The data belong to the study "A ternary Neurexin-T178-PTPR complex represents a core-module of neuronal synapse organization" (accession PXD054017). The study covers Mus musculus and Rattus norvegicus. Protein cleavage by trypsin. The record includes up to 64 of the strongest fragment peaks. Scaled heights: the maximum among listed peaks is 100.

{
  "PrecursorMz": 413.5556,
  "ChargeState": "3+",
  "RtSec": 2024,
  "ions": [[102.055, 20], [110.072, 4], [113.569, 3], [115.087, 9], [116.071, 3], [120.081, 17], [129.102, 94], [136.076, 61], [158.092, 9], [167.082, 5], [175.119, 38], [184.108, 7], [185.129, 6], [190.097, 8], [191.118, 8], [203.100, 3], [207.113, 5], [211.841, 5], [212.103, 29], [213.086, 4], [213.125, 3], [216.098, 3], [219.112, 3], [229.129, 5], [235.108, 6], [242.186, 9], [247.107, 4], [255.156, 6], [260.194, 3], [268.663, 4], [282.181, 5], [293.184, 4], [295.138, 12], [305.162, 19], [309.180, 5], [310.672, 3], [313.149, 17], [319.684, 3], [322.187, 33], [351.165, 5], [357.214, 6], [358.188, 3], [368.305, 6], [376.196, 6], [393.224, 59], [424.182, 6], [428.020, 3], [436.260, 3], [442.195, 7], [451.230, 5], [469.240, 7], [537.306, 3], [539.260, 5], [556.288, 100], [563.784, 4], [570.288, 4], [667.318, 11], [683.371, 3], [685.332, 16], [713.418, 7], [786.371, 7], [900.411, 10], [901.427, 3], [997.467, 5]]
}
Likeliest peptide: LKPNTEYAFR (confidence 98%)
Modified residues: none; Elemental formula: C57H87N15O16; Calculated monoisotopic mass: 1237.6455 Da; Explained intensity: 69%; Bond coverage: 8 of 9; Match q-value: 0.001; Cleavage: one end was not made by the enzyme; Stretches of unproven order: L1-K2
Fragment assignments: {"102.055": "immonium E", "120.081": "immonium F", "136.076": "immonium Y", "158.092": "y1-NH3", "175.119": "y1", "184.108": "internal-PN-CO", "191.118": "internal-AF-CO", "207.113": "internal-YA-CO", "212.103": "internal-PN", "216.098": "internal-NT", "219.112": "internal-AF", "235.108": "internal-YA", "242.186": "b2", "268.663": "b5-H2O++", "295.138": "internal-PNT-H2O", "305.162": "y2-NH3", "313.149": "internal-PNT", "322.187": "y2", "376.196": "y3-NH3", "393.224": "y3", "436.260": "b4-NH3", "442.195": "y7-NH3++", "537.306": "b5-NH3", "539.260": "y4-NH3", "556.288": "y4", "667.318": "y5-H2O", "683.371": "b6", "685.332": "y5", "786.371": "y6", "900.411": "y7", "997.467": "y8"}